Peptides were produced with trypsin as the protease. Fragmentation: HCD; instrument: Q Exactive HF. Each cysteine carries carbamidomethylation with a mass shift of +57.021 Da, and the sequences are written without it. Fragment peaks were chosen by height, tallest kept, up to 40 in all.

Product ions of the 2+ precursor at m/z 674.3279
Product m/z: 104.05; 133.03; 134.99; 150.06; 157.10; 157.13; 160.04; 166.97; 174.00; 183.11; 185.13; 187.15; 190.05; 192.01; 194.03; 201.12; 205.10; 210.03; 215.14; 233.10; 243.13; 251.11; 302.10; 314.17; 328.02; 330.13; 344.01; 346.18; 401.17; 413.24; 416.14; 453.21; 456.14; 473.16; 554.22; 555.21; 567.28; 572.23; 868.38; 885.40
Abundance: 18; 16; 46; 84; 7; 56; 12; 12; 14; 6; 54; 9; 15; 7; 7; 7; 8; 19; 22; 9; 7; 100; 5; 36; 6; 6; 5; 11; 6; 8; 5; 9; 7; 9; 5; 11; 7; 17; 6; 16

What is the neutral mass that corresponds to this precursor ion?
That works out to 1346.641 Da: (m/z − 1.00728) × 2.

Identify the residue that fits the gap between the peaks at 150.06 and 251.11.
The distance between the peaks is 101.05, which fits the residue mass of threonine (T), 101.05.

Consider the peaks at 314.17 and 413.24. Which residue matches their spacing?
With a residue mass of 99.07, valine (V) matches the gap of 99.07.

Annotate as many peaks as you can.
| m/z | ion |
|---|---|
| 150.06 | y1 +M |
| 251.11 | y2 +T |
| 185.13 | b2 +AL |
| 314.17 | b3 +E |
| 413.24 | b4 +V |
| 885.40 | b9 |
| 233.10 | y2-H2O |
| 346.18 | y3-H2O |
| 567.28 | b6-NH3 |
| 157.13 | a2 |
| 157.10 | internal VG |
| 187.15 | internal LT-CO |
| 215.14 | internal LT |
| 243.13 | internal LE |
| 302.10 | internal ADD |
| 330.13 | internal DDV |
| 401.17 | internal ADDV |
| 416.14 | internal NADD |
| 104.05 | immonium M |

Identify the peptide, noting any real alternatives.
ALEVGNADDVLTM (confident, 99%)

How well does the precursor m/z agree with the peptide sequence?
Using the theoretical m/z of 674.3267, one obtains an error of +1.8 ppm.